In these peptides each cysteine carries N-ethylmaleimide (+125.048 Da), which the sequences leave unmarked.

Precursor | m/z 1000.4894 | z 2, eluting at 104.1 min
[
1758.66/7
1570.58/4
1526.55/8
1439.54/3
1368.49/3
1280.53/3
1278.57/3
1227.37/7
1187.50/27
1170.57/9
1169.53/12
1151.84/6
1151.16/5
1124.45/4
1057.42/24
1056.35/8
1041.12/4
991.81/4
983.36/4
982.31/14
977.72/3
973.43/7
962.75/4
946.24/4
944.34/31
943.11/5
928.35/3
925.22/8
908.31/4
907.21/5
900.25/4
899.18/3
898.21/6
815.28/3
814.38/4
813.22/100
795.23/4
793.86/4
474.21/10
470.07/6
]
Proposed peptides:
- LQSTCDGILMPELPTEK (almost certain)
Modified residues: only the fixed ones
Molecular formula: C86H142N20O30S2
Calculated mass: 1998.9642 Da
Precursor mass error: +0.0 ppm
Matched intensity: 69%
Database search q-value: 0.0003
Peaks accounted for: y7 813.22, y8 944.34, b10 1187.50, y9 1057.42, b10-H2O 1169.53, y4 474.21, b13 1526.55, b8-H2O 925.22, b9 1056.35, y15 1758.66, y11 1227.37, b8 943.11, y7 M+1 814.38, y13 1570.58, y7-H2O 795.23

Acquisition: Digestion enzyme: trypsin. Acquisition details: instrument Orbitrap Fusion Lumos, fragmentation CID. MS2 resolution: low (0.5 m/z tolerance).